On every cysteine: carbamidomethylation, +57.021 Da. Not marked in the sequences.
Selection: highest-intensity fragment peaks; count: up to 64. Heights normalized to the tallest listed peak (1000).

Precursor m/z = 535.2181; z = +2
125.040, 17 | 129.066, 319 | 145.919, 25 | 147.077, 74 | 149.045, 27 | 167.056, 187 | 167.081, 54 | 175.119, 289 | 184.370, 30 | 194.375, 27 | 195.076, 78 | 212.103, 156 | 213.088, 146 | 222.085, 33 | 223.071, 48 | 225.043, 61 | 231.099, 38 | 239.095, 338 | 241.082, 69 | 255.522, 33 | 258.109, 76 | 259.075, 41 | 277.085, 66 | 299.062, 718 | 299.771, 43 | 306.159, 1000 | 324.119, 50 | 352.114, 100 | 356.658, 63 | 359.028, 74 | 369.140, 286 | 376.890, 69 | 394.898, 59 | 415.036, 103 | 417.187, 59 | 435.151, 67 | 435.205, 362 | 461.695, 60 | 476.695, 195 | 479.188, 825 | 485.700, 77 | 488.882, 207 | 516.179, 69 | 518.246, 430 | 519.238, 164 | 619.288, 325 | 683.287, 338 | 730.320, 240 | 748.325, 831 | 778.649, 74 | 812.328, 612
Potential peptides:
#1 EQEM(+15.99)TEMR (0.98)
PTMs: oxidation on M4
Molecular formula: C40H68N12O18S2
Theoretical neutral mass: 1068.4216 Da
Mass error: +0.0 ppm
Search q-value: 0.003
Ion assignments: 306.159 = y2, 748.325 = y6-CH4SO, 812.328 = y6, 435.205 = y3, 683.287 = y5, 619.288 = y5-CH4SO, 175.119 = y1, 369.140 = b3-H2O, 258.109 = b2, 516.179 = b4-H2O, 241.082 = b2-NH3, 461.695 = y7-H2O++

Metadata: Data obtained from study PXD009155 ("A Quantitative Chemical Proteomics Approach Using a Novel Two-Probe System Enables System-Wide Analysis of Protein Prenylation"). Organisms in this study: Homo sapiens and Mus musculus. Protein cleavage by trypsin. Spectra were acquired on Q Exactive.